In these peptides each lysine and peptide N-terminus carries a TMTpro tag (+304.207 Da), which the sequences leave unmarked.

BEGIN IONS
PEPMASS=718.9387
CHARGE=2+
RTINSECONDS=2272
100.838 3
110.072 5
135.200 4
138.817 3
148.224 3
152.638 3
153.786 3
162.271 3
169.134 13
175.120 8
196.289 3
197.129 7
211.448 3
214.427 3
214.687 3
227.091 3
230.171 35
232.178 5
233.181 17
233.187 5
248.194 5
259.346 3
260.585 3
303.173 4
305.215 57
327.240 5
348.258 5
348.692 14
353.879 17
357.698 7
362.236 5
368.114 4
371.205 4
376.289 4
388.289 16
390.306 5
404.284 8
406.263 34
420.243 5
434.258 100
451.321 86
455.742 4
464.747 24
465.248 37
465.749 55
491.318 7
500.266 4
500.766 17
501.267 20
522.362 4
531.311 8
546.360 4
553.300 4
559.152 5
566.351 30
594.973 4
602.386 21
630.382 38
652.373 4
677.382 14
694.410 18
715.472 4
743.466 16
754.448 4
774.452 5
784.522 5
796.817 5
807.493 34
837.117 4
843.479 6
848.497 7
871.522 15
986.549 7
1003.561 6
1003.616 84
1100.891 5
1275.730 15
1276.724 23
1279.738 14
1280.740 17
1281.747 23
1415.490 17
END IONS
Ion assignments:
b1 434.258
y1 451.321
y6 1003.616
intact tag 305.215
b3 630.382
y4 807.493
a1 406.263
y2 566.351
a3 602.386
y3 694.410
b4 743.466
b5 871.522
y3-NH3 677.382
PV-CO internal 169.134
b2 531.311
PV internal 197.129
b6 986.549
a4 715.472
PVLQD internal 553.300
Best candidate: EPVLQDK
Assignment confidence: confident
Could also be: nothing close
Matched intensity: 51%
Backbone bonds with an ion: 6 of 6
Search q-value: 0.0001
Taxon: Mus musculus
Measured neutral mass: 1435.863 Da
Residues whose order the peaks leave open: none

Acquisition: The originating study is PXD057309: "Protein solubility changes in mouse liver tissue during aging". Species sampled: Mus musculus. Sample conditions: run type: fraction series; material: liver; fraction: 31. The proteins were cleaved with trypsin. Recorded with HCD fragmentation (instrument: Orbitrap Exploris 480).